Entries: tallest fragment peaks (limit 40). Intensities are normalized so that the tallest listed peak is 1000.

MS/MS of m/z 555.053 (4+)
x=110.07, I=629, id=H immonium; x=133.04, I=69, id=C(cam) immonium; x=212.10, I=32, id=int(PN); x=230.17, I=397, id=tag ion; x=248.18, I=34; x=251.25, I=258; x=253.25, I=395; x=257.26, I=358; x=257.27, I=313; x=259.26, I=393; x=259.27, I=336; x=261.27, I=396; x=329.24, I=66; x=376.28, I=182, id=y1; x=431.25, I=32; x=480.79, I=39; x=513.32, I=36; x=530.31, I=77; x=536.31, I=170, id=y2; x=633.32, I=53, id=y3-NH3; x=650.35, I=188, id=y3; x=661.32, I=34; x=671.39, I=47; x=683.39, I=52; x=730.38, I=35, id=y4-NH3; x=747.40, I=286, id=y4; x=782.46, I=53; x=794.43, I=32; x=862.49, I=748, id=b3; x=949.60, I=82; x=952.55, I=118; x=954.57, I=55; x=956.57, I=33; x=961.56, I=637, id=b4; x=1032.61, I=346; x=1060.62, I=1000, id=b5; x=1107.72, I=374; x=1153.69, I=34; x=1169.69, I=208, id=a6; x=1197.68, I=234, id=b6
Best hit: [TMT6plex]-C[Carbamidomethyl]K[TMT6plex]DVVHLC[Carbamidomethyl]PNC[Carbamidomethyl]K[TMT6plex] (0.99)
Mods: a TMT 6/10/11-plex tag on the N-terminus, carbamidomethylation on C1, a TMT 6/10/11-plex tag on K2, carbamidomethylation on C8, carbamidomethylation on C11 and a TMT 6/10/11-plex tag on K12
Calculated mass: 2216.1837 Da
Share of listed intensity explained: 55%
Backbone bonds with an ion: 8 of 11
Protein: Lipopolysaccharide-induced tumor necrosis factor-alpha factor (MGAL_10B027861, A0A8B6FNF3)
Position in protein: 99-110
Protein's organism: Mytilus galloprovincialis
Measured neutral mass: 2216.183 Da
Order not shown by the fragments: C1-D3, L7-C8

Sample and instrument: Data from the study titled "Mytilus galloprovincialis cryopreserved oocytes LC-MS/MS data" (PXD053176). The sample analysed here came from Mytilus galloprovincialis. The study tests how two cryoprotectants, dimethyl sulfoxide and ethylene glycol, affect Mediterranean mussel oocytes, either alone with flash freezing or followed by monitored slow freezing, against seawater controls. Oocytes from four females were split into five treatments. The 20 samples were TMT-labelled and pooled, so each run holds a mix of conditions. enzyme=trypsin. Run on LTQ Orbitrap Elite.